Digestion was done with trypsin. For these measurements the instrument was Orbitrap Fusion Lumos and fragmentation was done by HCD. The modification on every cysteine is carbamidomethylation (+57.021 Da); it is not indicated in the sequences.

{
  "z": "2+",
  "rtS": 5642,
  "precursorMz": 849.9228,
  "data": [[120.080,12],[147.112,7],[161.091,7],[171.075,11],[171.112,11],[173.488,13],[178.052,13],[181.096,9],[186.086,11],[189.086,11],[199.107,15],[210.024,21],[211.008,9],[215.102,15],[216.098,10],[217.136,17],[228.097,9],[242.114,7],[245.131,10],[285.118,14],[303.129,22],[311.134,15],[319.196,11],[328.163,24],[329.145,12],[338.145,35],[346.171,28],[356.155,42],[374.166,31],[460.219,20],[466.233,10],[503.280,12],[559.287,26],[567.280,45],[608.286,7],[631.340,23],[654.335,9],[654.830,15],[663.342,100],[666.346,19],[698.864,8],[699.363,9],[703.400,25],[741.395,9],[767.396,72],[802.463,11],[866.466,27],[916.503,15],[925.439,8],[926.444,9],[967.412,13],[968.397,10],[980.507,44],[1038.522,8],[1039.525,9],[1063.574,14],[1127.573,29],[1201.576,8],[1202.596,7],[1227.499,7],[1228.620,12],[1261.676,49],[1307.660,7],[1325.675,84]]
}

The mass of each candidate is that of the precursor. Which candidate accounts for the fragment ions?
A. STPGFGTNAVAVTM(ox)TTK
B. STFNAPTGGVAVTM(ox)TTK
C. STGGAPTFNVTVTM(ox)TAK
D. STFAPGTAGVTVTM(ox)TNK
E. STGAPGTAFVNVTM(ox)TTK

Best fit: C
A count of matched b and y ions gives 4 for A, 5 for B, 16 for C, 2 for D and 4 for E.

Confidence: confident
Fragment ions: 663.34: y12++; 1325.68: y12; 767.40: y7; 1261.68: y12-CH4SO; 567.28: y5; 980.51: y9; 356.16: b5-H2O; 374.17: b5; 1127.57: y10; 346.17: a5; 866.47: y8; 559.29: int. PTFNV; 703.40: y7-CH4SO; 631.34: y12-CH4SO++; 303.13: b4; 460.22: int. PTFN; 666.35: y6; 916.50: y9-CH4SO; 199.11: int. PT; 654.83: y12-NH3++; 1063.57: y10-CH4SO; 285.12: b4-H2O; 1228.62: y11; 503.28: y5-CH4SO; 120.08: F immonium; 802.46: y8-CH4SO; 171.11: int. PT-CO; 171.08: b2-H2O; 186.09: int. GGA; 189.09: b2; 319.20: y3; 216.10: int. TGG; 466.23: y4; 228.10: b3-H2O; 699.36: y13++ M+1; 181.10: int. PT-H2O; 654.34: y12-H2O++; 698.86: y13++; 147.11: y1; 161.09: a2; 1307.66: y12-H2O